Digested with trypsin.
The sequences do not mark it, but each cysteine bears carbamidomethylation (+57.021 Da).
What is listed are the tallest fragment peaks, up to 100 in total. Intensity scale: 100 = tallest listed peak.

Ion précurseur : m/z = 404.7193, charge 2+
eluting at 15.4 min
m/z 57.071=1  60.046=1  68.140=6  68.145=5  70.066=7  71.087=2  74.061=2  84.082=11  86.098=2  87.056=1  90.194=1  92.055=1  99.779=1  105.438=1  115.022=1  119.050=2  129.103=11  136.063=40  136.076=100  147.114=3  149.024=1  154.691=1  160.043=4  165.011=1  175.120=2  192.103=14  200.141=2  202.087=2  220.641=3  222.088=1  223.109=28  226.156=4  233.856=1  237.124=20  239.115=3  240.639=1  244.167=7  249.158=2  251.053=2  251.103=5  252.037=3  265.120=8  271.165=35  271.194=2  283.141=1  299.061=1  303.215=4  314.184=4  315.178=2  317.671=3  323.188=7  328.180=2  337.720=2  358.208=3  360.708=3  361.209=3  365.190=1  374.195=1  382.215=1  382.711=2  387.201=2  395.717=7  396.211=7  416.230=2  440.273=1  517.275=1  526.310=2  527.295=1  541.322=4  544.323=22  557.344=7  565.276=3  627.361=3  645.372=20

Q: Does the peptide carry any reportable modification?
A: Negative.

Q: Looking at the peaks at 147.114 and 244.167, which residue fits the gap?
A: A difference of 97.053 is observed; it matches proline (P), residue mass 97.053.

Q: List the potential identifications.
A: YTGRSPK
Posterior probability: 95%

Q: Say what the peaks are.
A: y1 at 147.114, y2 at 244.167, y5 at 544.323, y6 at 645.372, y6++ at 323.188, b2 at 265.120, b5 at 565.276, b5++ at 283.141, y1-H2O at 129.103, y2-H2O at 226.156, y5-H2O at 526.310, y5-NH3 at 527.295, y6-H2O at 627.361, y6-H2O++ at 314.184, a2 at 237.124, prec-H2O++ at 395.717, prec-NH3++ at 396.211, internal TGR at 315.178, Imm-S at 60.046, Imm-P at 70.066, Imm-T at 74.061, Imm-K-NH3 at 84.082, Imm-Y at 136.076